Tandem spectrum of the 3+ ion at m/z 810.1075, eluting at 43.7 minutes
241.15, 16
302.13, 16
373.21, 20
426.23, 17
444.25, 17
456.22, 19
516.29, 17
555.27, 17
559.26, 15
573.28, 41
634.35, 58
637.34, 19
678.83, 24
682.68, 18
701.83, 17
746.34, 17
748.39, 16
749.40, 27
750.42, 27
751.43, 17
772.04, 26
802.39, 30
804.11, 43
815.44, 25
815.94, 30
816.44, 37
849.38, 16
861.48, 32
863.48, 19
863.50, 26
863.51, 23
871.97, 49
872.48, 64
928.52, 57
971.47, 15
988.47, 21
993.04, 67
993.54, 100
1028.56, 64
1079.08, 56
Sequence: TGLTAEIIEVQGIKELAELGTDK
Confidence in the match: 90%
PTMs: none
Peak identities:
y12 2+: 637.34
y15 2+: 815.44
y16 2+: 871.97
y17 2+: 928.52
y18 2+: 993.04
y19 2+: 1028.56
y20 2+: 1079.08
b4: 373.21
b5: 444.25
b6: 573.28
b5-H2O: 426.23
b6-H2O: 555.27
p-H2O 3+: 804.11
int(TAE): 302.13
y15 2+ 13C: 815.94
y15 2+ 13C2: 816.44
y16 2+ 13C: 872.48
y18 2+ 13C: 993.54
Likely co-fragmented peptide: NKTELDTWIETSFLNPYNIK [z=3] - y5 634.35, b7 802.39, y7 861.48, b8 988.47

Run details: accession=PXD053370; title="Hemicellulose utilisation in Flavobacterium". Organism(s): Flavobacterium sp. F52. Sample conditions: strain: DSM2064 (UW101); material: whole cells; medium: minimal A medium with glucose. Cleaved with trypsin. MS/MS acquired on Orbitrap Fusion.